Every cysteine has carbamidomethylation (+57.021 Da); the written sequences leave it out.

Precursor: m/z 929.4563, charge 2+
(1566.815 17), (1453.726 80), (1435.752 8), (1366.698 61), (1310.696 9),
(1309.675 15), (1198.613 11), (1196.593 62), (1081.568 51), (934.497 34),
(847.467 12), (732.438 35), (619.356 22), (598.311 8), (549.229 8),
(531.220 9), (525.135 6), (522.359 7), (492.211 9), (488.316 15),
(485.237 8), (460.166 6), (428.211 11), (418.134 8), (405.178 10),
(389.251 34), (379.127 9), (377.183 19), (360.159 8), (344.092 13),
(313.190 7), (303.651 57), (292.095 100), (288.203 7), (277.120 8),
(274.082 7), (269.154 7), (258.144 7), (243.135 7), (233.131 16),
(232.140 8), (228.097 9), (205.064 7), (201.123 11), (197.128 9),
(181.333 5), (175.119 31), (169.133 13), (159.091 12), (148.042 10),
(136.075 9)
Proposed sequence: SGM[Oxidation]ISGLDFSDIMVTIR (99%)
Modifications: oxidation on M3
Chemical formula: C79H132N20O27S2
Theoretical neutral mass: 1856.9012 Da
Precursor error: -1.7 ppm
Explained intensity: 74%
Protein: Electrogenic aspartate/glutamate antiporter SLC25A12, mitochondrial (SLC25A12, O75746)
Location: 174-190
Neutral mass: 1856.898 Da
Peaks accounted for:
mz,ion
292.095,b3
1453.726,y13
1196.593,y10
1366.698,y12
1081.568,y9
732.438,y6
389.251,y3
934.497,y8
175.119,y1
619.356,y5
377.183,a4
1566.815,y14
1309.675,y11
488.316,y4
847.467,y7
201.123,int(IS)
428.211,b5-CH4SO
405.178,b4
531.220,b6-H2O
228.097,b3-CH4SO
492.211,b5
360.159,int(DIM)
549.229,b6
485.237,b6-CH4SO
205.064,int(GM[Oxidation])
288.203,y2
258.144,int(ISG)
274.082,b3-H2O

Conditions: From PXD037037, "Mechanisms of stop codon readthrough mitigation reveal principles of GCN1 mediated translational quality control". Species listed for the study: Caenorhabditis elegans and Homo sapiens. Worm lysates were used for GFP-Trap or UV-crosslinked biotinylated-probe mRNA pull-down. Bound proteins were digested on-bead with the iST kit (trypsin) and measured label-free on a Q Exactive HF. The peptides result from digestion with trypsin. Acquired on Q Exactive HF with HCD.